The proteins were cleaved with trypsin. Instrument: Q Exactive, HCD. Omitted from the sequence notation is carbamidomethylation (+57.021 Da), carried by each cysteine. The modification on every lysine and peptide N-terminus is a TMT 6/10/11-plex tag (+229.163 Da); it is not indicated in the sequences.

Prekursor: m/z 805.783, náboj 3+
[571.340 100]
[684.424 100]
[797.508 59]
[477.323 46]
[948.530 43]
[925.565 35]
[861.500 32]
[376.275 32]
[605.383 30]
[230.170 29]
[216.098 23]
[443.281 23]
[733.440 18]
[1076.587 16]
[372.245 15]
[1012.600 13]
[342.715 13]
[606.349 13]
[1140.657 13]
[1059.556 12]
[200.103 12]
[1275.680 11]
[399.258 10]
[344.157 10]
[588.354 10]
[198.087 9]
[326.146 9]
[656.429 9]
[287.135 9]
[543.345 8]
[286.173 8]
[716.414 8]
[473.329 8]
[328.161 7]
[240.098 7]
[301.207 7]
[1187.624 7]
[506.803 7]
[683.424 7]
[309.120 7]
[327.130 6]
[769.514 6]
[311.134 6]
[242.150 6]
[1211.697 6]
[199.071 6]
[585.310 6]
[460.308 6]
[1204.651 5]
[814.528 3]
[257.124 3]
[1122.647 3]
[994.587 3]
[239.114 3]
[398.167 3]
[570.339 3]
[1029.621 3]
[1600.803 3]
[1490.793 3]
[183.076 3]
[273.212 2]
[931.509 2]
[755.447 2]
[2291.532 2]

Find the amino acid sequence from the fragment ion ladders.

The precursor's neutral mass is 2414.327 Da, given m/z 805.783 and charge 3+.

From a start of water plus a proton (19.018), the y ions read from the C-terminal end:
y1 376.275: +357.257 = K(+229.16)
y2 477.323: +101.048 = T
y3 605.383: +128.060 = Q
y4 733.440: +128.057 = Q
y(n) 861.500: +128.060 = a gap consistent with Q, or A + G
y(n) 948.530: +87.030 = S
y(n) 1076.587: +128.057 = Q
y(n) 1204.651: +128.064 = Q
y(n) 1275.680: +71.029 = A
Beyond the last y ion, up to the whole peptide (MH+): 1139.65 = a stretch of undetermined residues

b ions read from the N-terminal end; the starting point is a proton (1.007):
b1 301.207: +300.200 = A with the terminal +229.16
b2 372.245: +71.038 = A
b3 443.281: +71.036 = A
b4 571.340: +128.059 = Q
b5 684.424: +113.084 = L/I
b6 797.508: +113.084 = L/I
b7 925.565: +128.057 = Q
b8 1012.600: +87.035 = S
b9 1140.657: +128.057 = Q
b10 1211.697: +71.040 = A

Reading, N- to C-terminus: AAAQLLQSQAQQS(128.060 Da)QQTK (unresolved stretches are given as masses). L = Leu or Ile.

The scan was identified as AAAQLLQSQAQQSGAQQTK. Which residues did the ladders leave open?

The gap of 128.060 is GA, calculated 128.059.
Peptide mass: 2414.328 Da (calculated).

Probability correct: 99%
Assignments: 198.087 is int(QS-H2O) | 200.103 is int(AQ) | 216.098 is int(QS) | 230.170 is cleaved tag | 242.150 is int(QL) | 257.124 is int(QQ) | 273.212 is a1 | 287.135 is int(SQA) | 301.207 is b1 | 326.146 is int(QSQ-H2O) | 328.161 is int(QAQ) | 344.157 is int(QSQ) | 372.245 is b2 | 376.275 is y1 | 443.281 is b3 | 477.323 is y2 | 543.345 is a4 | 571.340 is b4 | 588.354 is y3-NH3 | 605.383 is y3 | 656.429 is a5 | 684.424 is b5 | 716.414 is y4-NH3 | 733.440 is y4 | 769.514 is a6 | 797.508 is b6 | 861.500 is y6 | 925.565 is b7 | 931.509 is y7-NH3 | 948.530 is y7 | 994.587 is b8-H2O | 1012.600 is b8 | 1059.556 is y8-NH3 | 1076.587 is y8 | 1122.647 is b9-H2O | 1140.657 is b9 | 1187.624 is y9-NH3 | 1204.651 is y9 | 1211.697 is b10 | 1275.680 is y10